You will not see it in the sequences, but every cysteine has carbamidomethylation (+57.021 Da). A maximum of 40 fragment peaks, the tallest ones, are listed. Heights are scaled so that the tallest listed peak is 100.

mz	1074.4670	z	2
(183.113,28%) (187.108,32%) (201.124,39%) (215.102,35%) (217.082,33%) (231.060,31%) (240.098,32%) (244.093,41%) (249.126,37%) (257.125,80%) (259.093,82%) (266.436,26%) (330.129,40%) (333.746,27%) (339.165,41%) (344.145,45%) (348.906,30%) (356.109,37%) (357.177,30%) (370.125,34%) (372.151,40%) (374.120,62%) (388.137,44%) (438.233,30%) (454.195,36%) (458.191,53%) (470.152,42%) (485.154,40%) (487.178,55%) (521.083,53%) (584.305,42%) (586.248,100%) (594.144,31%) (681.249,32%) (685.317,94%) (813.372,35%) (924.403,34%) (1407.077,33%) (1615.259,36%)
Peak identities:
- y2, 249.13
- b2, 215.10
- b3, 330.13
- b4, 458.19
- b5, 586.25
- b6, 685.32
- b8, 813.37
- b9-NH3, 924.40
- a2, 187.11
- internal GAQ, 257.13
- internal DVE, 344.15
- internal EDE-H2O, 356.11
- internal QLD, 357.18
- internal EEE-H2O, 370.13
- internal DQQ, 372.15
- internal EDE, 374.12
- internal EEE, 388.14
- internal DDQQ, 487.18
Proposed sequence: VDDQQVGAQLDVEDEEEVM
Estimated confidence: highly likely, 90%
Modifications: none
Theoretical neutral mass: 2146.9212 Da
Intensity explained: 53%
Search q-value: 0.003
Organism: Caenorhabditis elegans
Precursor neutral mass: 2146.919 Da
Residues whose order the peaks leave open: V1-D2, G7-A8, Q9-E17, V18-M19

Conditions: Sample source (organism): Caenorhabditis elegans. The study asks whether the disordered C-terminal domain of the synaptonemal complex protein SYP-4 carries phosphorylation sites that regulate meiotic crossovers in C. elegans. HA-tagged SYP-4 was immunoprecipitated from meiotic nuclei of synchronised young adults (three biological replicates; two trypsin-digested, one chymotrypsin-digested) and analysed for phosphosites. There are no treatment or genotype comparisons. Recorded for this sample: strain: syp-4::ha(ie29); gfp::cosa-1(meIs8); genotype: HA-tagged SYP-4, GFP-tagged COSA-1; material: meiotic nuclei from germline; time: young adult (48 hours after L1); medium: peptone-enriched nematode growth medium with E. coli OP50; treatment: bait: anti-HA antibody (SYP-4::HA); extract: anti-HA immunoprecipitation, in-gel digestion. The peptides result from digestion with chymotrypsin.